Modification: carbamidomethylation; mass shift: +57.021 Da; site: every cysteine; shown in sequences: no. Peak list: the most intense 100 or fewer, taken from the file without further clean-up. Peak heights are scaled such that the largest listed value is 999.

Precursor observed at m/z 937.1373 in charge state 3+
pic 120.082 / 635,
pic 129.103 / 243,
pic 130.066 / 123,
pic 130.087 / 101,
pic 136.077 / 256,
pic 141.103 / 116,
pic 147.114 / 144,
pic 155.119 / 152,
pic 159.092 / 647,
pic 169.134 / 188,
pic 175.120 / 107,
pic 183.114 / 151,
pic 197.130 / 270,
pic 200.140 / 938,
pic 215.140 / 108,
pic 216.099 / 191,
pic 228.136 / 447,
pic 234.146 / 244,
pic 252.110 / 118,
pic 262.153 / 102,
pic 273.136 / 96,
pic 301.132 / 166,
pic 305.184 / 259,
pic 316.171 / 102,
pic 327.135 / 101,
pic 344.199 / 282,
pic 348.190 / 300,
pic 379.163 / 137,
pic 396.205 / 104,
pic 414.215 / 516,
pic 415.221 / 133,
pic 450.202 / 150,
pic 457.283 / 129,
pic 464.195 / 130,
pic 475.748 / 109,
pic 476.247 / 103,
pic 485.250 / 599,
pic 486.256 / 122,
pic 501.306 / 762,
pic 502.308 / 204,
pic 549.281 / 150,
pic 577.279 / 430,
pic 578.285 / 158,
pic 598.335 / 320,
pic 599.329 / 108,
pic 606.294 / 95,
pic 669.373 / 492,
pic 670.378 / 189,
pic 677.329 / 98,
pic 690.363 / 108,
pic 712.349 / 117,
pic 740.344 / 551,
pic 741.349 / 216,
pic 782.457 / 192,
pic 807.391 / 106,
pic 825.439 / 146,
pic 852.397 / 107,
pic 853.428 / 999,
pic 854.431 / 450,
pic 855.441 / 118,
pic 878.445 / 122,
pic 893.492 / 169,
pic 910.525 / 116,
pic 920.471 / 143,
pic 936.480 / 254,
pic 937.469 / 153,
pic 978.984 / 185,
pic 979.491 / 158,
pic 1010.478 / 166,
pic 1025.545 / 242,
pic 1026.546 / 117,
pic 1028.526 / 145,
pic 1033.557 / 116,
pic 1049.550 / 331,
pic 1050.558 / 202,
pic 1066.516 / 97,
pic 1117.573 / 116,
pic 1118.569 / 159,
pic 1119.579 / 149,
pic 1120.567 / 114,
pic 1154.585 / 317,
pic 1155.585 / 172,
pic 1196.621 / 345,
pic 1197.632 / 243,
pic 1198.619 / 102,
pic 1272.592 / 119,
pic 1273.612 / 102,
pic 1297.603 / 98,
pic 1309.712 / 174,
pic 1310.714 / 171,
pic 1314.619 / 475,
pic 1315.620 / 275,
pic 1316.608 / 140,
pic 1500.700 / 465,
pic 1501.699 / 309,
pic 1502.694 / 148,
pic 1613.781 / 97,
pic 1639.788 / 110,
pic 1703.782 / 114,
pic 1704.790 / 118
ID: LYHYYIPVFIWCEDQIALHNSK
Confidence in the match: high, 99%
Not ruled out: none close
Modified residues: only the fixed ones
Calculated monoisotopic mass: 2808.3734 Da
Precursor mass error: +5.9 ppm
Share of listed intensity explained: 67%
Bonds covered: 19 of 21
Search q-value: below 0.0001
Measured neutral mass: 2808.390 Da
Residues the ladder does not order: L1-H3
Fragment annotation:
ion	m/z
y1	147.114
y2	234.146
y3	348.190
y4	485.250
y5	598.335
y6	669.373
y7	782.457
y8	910.525
y9	1025.545
y10	1154.585
y11	1314.619
y12	1500.700
y13	1613.781
y13++	807.391
y16++	978.984
b3	414.215
b4	577.279
b5	740.344
b6	853.428
b7++	475.748
b8	1049.550
b9	1196.621
b10	1309.712
y1-H2O	129.103
y1-NH3	130.087
y8-NH3	893.492
y11-NH3	1297.603
b3-H2O	396.205
a5	712.349
a6	825.439
internal-PV-CO	169.134
internal-PV	197.130
internal-HN	252.110
internal-YH-CO	273.136
internal-YH	301.132
internal-YY	327.135
internal-PVF	344.199
internal-IPVF	457.283
internal-YHY	464.195
imm(F)	120.082
imm(Y)	136.077
imm(W)	159.092
b3 M+1	415.221
b7++ M+1	476.247
y4 M+1	486.256
b4 M+1	578.285
y6 M+1	670.378
b5 M+1	741.349
b6 M+1	854.431
b6 M+2	855.441
y16++ M+1	979.491
y9 M+1	1026.546
b8 M+1	1050.558
y10 M+1	1155.585
b9 M+1	1197.632
b10 M+1	1310.714
y11 M+1	1315.620
y12 M+1	1501.699
y12 M+2	1502.694

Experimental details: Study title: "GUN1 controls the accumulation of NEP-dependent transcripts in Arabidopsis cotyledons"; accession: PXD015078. The sample was taken from Arabidopsis thaliana. Protease used: trypsin. Source instrument: Q Exactive.